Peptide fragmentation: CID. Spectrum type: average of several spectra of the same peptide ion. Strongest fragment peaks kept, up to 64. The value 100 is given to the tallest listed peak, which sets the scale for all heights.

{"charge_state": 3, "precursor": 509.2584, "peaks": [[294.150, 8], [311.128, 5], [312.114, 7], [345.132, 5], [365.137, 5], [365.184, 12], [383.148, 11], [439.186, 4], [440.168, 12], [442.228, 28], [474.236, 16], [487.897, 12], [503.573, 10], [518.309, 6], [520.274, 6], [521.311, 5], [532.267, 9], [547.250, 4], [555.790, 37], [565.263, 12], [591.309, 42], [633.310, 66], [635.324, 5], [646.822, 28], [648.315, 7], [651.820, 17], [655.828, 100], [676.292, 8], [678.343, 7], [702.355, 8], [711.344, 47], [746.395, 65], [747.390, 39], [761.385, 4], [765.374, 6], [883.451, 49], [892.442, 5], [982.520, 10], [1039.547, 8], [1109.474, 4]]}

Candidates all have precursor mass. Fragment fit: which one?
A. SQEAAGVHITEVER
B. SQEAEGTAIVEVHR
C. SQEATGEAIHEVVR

Candidate A. Matched b and y ion counts: 12 for A, 4 for B and 4 for C.

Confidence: 99%
Annotation: 655.828 y12++, 633.310 y5, 746.395 y6, 883.451 y7, 711.344 y13-NH3++, 591.309 y11++, 747.390 y6 M+1, 555.790 y10++, 442.228 y7++, 646.822 y12-H2O++, 365.184 y6-NH3++, 503.573 prec-NH3+++, 982.520 y8, 532.267 y4, 1039.547 y9, 294.150 int GVH, 520.274 y9++, 345.132 b3